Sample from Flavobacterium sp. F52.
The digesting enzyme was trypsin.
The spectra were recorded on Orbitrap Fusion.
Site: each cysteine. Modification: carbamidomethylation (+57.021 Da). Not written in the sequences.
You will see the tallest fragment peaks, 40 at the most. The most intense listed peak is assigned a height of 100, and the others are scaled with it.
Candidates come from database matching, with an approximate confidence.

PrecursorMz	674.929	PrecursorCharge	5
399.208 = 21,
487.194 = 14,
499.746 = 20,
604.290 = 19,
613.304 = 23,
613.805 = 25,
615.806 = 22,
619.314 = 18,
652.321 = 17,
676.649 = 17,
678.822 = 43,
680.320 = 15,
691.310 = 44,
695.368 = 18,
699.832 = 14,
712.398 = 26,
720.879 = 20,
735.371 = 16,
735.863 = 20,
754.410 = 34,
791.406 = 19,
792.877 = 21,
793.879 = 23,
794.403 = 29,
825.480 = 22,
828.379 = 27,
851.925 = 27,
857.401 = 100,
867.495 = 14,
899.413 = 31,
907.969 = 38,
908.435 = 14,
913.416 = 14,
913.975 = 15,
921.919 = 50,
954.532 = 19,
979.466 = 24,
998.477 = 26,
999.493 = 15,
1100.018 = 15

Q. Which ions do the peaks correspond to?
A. y4 604.29; y5 +S 691.31; y6 +H 828.38; y7 +A 899.41; y8 +V 998.48; y8 2+ 499.75; y10 2+ +NL 613.30; y11 2+ +M 678.82; y12 2+ +I 735.37; y13 2+ +D 792.88; y14 2+ +E 857.40; y15 2+ +E 921.92; b6 712.40; b7 +I 825.48; b11 2+ 615.81; y15-NH3 2+ 913.42; b6-NH3 695.37; b13-NH3 2+ 699.83; b18-NH3 2+ 999.49; y10 2+ isotope 613.81

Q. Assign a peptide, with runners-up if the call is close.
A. QDKVQIISCTGANLEEDIMNLVAHSHYER
Estimated confidence: 0.99

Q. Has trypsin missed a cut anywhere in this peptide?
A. 1 (after K3).